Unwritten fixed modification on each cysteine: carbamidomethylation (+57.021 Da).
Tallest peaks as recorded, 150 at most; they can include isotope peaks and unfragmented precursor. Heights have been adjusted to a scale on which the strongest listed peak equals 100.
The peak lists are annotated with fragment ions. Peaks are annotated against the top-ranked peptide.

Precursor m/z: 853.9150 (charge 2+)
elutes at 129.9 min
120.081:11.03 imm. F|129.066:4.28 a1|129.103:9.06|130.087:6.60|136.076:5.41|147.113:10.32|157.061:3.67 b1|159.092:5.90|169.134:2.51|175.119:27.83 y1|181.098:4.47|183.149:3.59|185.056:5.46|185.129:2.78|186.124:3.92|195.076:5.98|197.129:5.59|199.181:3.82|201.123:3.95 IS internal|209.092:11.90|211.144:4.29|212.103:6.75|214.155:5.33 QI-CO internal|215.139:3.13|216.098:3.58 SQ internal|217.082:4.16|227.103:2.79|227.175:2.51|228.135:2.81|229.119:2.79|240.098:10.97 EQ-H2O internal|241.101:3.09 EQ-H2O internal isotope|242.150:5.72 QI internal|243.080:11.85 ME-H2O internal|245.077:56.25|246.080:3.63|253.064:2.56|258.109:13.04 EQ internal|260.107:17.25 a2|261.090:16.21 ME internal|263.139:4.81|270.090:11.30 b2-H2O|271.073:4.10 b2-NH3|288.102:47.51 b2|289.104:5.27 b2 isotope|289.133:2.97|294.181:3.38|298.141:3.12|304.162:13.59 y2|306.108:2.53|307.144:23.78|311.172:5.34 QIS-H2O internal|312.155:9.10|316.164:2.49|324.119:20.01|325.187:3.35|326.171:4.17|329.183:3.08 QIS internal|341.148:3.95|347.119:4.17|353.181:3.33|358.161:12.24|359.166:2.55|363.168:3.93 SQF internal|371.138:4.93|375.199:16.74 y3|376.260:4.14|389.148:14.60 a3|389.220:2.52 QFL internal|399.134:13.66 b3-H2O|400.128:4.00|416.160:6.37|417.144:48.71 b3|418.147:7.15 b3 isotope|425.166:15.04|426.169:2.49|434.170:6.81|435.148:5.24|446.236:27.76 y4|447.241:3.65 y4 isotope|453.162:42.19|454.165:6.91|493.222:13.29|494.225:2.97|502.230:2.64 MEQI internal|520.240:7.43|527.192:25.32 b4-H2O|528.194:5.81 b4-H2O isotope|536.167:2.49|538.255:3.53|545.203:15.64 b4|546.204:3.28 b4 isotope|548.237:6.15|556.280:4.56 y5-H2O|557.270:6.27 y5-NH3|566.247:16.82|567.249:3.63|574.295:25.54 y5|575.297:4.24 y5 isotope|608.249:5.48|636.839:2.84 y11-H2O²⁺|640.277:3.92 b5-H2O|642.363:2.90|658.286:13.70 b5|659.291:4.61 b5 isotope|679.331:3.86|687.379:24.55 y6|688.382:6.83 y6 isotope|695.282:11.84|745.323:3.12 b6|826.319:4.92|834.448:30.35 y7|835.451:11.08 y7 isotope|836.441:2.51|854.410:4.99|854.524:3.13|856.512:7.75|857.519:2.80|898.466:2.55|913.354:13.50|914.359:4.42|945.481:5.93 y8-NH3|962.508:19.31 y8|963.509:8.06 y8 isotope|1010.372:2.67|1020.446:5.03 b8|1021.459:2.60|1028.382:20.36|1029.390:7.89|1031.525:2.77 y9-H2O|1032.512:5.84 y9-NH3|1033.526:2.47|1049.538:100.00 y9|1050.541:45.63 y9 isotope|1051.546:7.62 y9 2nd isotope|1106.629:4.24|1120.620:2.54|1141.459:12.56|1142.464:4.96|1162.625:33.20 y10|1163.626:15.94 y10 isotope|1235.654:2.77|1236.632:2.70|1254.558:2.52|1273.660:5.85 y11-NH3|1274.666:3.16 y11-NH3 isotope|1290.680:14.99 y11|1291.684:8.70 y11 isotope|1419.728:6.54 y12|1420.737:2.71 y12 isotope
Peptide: (+27.99)-QMEQISQFLQAAER
Estimated confidence: strong
Alternative assignments: none in contention
Elemental formula: C72H115N21O25S
Error: +3.6 ppm
Intensity explained: 60%
Bond coverage: 13 of 13
Protein match: Transgelin-2 (Tagln2, Q9WVA4)
Position in protein: 89-102
Protein's organism: Mus musculus

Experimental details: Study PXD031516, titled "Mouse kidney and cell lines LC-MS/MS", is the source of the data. Sample species: Mus musculus. Experimental condition: genotype: wild type. Protease: trypsin. Ions fragmented via HCD.